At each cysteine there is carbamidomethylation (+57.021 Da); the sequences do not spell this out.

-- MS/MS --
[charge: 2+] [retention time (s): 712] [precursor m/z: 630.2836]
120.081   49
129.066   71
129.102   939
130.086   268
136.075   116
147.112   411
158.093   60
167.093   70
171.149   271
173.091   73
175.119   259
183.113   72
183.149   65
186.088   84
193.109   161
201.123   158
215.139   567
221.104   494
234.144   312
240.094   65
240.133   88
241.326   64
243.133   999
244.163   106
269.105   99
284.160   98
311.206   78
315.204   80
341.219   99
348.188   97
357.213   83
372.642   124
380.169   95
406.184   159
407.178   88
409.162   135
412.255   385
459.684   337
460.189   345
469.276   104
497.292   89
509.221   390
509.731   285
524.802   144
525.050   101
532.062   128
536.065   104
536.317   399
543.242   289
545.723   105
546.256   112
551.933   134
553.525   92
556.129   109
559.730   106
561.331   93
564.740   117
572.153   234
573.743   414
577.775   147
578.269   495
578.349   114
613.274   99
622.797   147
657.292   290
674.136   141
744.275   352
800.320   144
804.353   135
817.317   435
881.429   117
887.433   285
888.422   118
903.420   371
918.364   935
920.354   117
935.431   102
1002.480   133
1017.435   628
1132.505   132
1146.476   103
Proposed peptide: IEVTCNHCAR, probability 99%
PTMs: only the fixed ones
Elemental formula: C49H82N18O17S2
Calculated mass: 1258.5547 Da
Mass error: -1.6 ppm
Explained intensity: 38%
Bond coverage: 8 of 9
Protein: Zinc finger protein 687 (ZNF687, Q8N1G0)
Observed mass: 1258.553 Da
Order taken from the database: C8-A9
Fragment assignments: y1 = 175.12, y3 = 406.18, y4 = 543.24, y5 = 657.29, y6 = 817.32, y6++ = 409.16, y7 = 918.36, y7++ = 459.68, y8 = 1017.44, y8++ = 509.22, y9 = 1146.48, y9++ = 573.74, b2 = 243.13, y1-NH3 = 158.09, y9-H2O++ = 564.74, a2 = 215.14, y7++ iso1 = 460.19

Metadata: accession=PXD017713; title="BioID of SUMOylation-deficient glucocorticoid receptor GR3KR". The sample comes from Homo sapiens. The sample: strain: Flp-In 293 T-REx; material: cells; genotype: BirA*-GR3KR SUMOylation-deficient glucocorticoid receptor (K277,293,703R), tetracycline-inducible; treatment: dexamethasone; time: 6 h; extract: Strep-Tactin biotin pull-down. Proteins were proteolysed with trypsin. Run on LTQ Orbitrap Elite, fragmented with HCD.